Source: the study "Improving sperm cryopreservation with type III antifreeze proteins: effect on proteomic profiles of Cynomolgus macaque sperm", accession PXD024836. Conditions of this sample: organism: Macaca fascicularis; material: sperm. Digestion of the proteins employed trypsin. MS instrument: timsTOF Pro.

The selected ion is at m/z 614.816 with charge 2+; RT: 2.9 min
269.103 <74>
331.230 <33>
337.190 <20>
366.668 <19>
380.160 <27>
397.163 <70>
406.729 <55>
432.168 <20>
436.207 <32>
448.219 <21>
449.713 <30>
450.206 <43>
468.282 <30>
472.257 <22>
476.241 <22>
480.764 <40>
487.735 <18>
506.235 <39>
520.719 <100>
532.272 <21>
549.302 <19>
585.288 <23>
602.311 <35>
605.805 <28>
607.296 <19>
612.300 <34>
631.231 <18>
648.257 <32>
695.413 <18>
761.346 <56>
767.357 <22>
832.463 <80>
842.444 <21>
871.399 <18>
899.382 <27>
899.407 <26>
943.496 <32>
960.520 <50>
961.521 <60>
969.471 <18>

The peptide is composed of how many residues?
The peptide is 10 residues long.

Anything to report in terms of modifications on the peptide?
No modification to report.

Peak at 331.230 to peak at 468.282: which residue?
Gap of 137.052 observed, consistent with residue mass 137.059 for histidine (H).

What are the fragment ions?
331.23 (y3), 468.28 (y4), 695.41 (y6), 832.46 (y7), 960.52 (y8), 480.76 (y8^2), 549.30 (y9^2), 269.10 (b2), 397.16 (b3), 648.26 (b5), 761.35 (b6), 449.71 (b7^2), 506.24 (b8^2), 943.50 (y8-17), 472.26 (y8-17^2), 631.23 (b5-17), 605.81 (precursor-18^2), 961.52 (y8 M+1)

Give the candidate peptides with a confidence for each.
MHQHNIHLAK - 0.99

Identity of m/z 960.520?
The ion y8 accounts for m/z 960.520: the last 8 residues (QHNIHLAK), charge 1+.

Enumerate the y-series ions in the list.
y3, y4, y6, y7, y8 and y9.

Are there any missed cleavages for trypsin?
The peptide contains none.

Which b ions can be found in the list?
b2, b3, b5, b6, b7 and b8.